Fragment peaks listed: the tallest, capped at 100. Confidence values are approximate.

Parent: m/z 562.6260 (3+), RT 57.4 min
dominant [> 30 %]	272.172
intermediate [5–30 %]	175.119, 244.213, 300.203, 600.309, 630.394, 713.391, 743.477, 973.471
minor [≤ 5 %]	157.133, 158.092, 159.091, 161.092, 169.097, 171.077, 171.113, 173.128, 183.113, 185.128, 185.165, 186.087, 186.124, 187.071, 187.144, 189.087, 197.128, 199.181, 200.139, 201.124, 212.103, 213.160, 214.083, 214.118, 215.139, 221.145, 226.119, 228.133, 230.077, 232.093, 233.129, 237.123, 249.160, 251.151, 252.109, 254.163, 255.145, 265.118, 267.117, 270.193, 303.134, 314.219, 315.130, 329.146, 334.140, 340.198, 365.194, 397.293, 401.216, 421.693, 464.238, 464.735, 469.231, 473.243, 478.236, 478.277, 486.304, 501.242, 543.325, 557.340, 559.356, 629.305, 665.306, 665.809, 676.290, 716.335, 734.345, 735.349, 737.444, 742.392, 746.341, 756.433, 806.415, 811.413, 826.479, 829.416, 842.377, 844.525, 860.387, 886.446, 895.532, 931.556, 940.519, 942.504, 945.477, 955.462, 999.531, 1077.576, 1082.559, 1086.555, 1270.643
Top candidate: SGSTYLHNLIVNDPR - 99%
Modified residues: none
Elemental formula: C73H116N22O24
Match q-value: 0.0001
Labelled peaks: 175.12 [y1], 272.17 [y2], 501.24 [y4], 600.31 [y5], 713.39 [y6], 826.48 [y7], 940.52 [y8], 1077.58 [y9], 232.09 [b3], 746.34 [b7], 860.39 [b8], 973.47 [b9], 1086.56 [b10], 158.09 [y1-NH3], 254.16 [y2-H2O], 255.15 [y2-NH3], 214.08 [b3-H2O], 315.13 [b4-H2O], 842.38 [b8-H2O], 421.69 [b8-H2O++], 955.46 [b9-H2O], 478.24 [b9-H2O++], 945.48 [a9], 161.09 [internal ST-CO], 171.08 [internal ST-H2O], 185.17 [internal IV-CO], 186.12 [internal VN-CO], 189.09 [internal ST], 200.14 [internal NL-CO], 213.16 [internal IV], 214.12 [internal VN], 228.13 [internal NL], 230.08 [internal ND], 237.12 [internal TY-CO], 251.15 [internal LH], 252.11 [internal HN], 265.12 [internal TY], 329.15 [internal VND], 365.19 [internal LHN], 478.28 [internal LHNL]

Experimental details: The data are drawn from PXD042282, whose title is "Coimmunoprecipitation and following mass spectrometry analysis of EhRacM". The sample was prepared from Entamoeba histolytica HM-1:IMSS. The sample: strain: HM-1:IMSS; material: trophozoites; genotype: empty vector (pEhEx-HA mock); treatment: DSP crosslinking; medium: BIS medium; extract: anti-HA co-immunoprecipitation eluate. For digestion, trypsin was used. Data acquired on Orbitrap Fusion Lumos.